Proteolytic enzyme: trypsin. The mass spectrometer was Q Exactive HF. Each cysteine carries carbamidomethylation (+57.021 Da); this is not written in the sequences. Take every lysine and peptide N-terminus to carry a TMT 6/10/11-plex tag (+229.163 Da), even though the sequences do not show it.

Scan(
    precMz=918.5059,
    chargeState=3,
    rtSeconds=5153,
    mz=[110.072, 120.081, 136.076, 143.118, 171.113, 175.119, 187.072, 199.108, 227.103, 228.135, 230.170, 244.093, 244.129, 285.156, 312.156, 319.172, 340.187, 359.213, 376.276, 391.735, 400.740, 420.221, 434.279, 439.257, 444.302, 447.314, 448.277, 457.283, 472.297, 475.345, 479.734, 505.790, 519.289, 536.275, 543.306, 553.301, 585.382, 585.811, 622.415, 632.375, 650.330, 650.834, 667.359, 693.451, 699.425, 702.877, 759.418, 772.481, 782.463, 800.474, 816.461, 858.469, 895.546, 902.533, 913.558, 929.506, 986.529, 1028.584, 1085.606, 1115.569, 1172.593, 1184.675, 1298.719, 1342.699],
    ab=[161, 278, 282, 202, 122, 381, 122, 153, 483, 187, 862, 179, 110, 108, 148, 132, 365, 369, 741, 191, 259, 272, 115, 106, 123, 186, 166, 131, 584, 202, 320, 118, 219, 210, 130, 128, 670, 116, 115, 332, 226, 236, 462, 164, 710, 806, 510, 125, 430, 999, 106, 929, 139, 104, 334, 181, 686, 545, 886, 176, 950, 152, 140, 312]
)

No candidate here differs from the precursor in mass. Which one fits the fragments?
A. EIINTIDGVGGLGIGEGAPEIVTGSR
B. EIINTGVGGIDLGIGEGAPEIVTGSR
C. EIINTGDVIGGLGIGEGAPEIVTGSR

EIINTIDGVGGLGIGEGAPEIVTGSR, labeled A. b and y ions with a match: 21 for A, 17 for B and 18 for C.

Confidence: 0.99
Ions assigned: 143.118: int. GL-CO, 171.113: int. GL, 175.119: y1+, 187.072: int. GE, 199.108: int. PE-CO, 227.103: int. PE, 228.135: int. IN, 230.170: whole tag, 244.093: int. GEG, 285.156: int. GGLG, 319.172: y3+, 340.187: int. PEI, 359.213: b1+, 420.221: y4+, 439.257: int. PEIV, 444.302: a2+, 472.297: b2+, 519.289: y5+, 585.382: b3+, 632.375: y6+, 699.425: b4+, 772.481: a5+, 782.463: b5-H2O+, 800.474: b5+, 858.469: y8+, 895.546: b6-H2O+, 913.558: b6+, 929.506: y9+, 986.529: y10+, 1028.584: b7+, 1085.606: b8+, 1115.569: y11+, 1172.593: y12+, 1184.675: b9+, 1298.719: b11+, 1342.699: y14+